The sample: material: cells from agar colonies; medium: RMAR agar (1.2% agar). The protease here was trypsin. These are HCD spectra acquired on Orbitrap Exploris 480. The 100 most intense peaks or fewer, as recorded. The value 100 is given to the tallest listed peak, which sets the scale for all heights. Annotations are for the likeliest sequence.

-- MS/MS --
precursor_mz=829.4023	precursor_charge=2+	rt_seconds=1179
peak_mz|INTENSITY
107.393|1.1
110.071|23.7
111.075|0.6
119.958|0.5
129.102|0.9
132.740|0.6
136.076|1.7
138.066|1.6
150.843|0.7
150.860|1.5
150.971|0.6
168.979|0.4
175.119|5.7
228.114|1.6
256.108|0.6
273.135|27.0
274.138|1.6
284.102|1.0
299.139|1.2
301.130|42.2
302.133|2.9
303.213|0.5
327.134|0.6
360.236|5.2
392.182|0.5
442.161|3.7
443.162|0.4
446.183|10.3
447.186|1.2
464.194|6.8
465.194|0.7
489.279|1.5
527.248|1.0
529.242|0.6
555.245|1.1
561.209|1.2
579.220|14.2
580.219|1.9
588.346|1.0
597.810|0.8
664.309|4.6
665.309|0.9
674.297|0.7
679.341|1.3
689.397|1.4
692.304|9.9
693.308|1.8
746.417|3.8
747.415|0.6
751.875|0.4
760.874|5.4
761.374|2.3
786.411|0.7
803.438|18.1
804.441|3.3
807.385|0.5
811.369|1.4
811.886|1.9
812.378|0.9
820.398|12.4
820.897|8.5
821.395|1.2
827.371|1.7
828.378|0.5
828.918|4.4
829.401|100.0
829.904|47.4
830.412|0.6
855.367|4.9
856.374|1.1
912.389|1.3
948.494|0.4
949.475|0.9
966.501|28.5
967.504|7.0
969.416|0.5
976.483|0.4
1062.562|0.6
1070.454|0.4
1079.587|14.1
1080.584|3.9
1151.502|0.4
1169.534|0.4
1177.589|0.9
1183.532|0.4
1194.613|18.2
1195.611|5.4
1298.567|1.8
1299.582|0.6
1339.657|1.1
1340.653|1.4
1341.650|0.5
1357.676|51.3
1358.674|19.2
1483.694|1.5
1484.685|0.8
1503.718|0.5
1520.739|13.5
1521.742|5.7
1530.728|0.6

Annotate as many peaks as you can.
175.119 [y1], 303.213 [y2], 360.236 [y3], 489.279 [y4], 588.346 [y5], 689.397 [y6], 746.417 [y7], 803.438 [y8], 966.501 [y9], 1079.587 [y10], 1194.613 [y11], 597.810 [y11++], 1357.676 [y12], 679.341 [y12++], 1520.739 [y13], 760.874 [y13++], 301.130 [b2], 464.194 [b3], 579.220 [b4], 692.304 [b5], 855.367 [b6], 912.389 [b7], 969.416 [b8], 1070.454 [b9], 1169.534 [b10], 1298.567 [b11], 1483.694 [b13], 786.411 [y8-NH3], 948.494 [y9-H2O], 949.475 [y9-NH3], 1062.562 [y10-NH3], 1177.589 [y11-NH3], 1339.657 [y12-H2O], 1340.653 [y12-NH3], 1503.718 [y13-NH3], 751.875 [y13-H2O++], 446.183 [b3-H2O], 561.209 [b4-H2O], 674.297 [b5-H2O], 273.135 [a2], 664.309 [a5], 827.371 [a6], 820.398 [precursor-H2O++], 829.401 [precursor++], 299.139 [internal-YY-CO], 327.134 [internal-YY], 392.182 [internal-YDI], 442.161 [internal-YYD], 555.245 [internal-YYDI], 110.071 [imm. H], 136.076 [imm. Y], 111.075 [imm. H isotope], 274.138 [a2 isotope], 302.133 [b2 isotope], 443.162 [internal-YYD isotope], 447.186 [b3-H2O isotope], 465.194 [b3 isotope], 580.219 [b4 isotope], 665.309 [a5 isotope], 693.308 [b5 isotope], 747.415 [y7 isotope], 761.374 [y13++ isotope], 804.441 [y8 isotope], 820.897 [precursor-H2O++ isotope], 821.395 [precursor-H2O++ 2nd isotope], 828.378 [a6 isotope], 829.904 [precursor++ isotope], 830.412 [precursor++ 2nd isotope], 856.374 [b6 isotope], 967.504 [y9 isotope], 1080.584 [y10 isotope], 1195.611 [y11 isotope], 1299.582 [b11 isotope], 1341.650 [y12-NH3 isotope], 1358.674 [y12 isotope], 1484.685 [b13 isotope], 1521.742 [y13 isotope]

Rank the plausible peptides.
HYYDIYGGTVEGKR (almost certain, 99%)

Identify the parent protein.
Glu/Leu/Phe/Val dehydrogenase (Celly_2037, F0RDU8, Cellulophaga lytica), residues 195 to 208.

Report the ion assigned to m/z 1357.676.
m/z 1357.676 is assigned as y12, that is, the last 12 residues (YDIYGGTVEGKR), charge 1+.

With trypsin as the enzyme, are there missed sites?
No cut occurred after K13, so the count is 1.

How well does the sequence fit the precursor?
The calculated m/z is 829.4021, so the error is +0.3 ppm.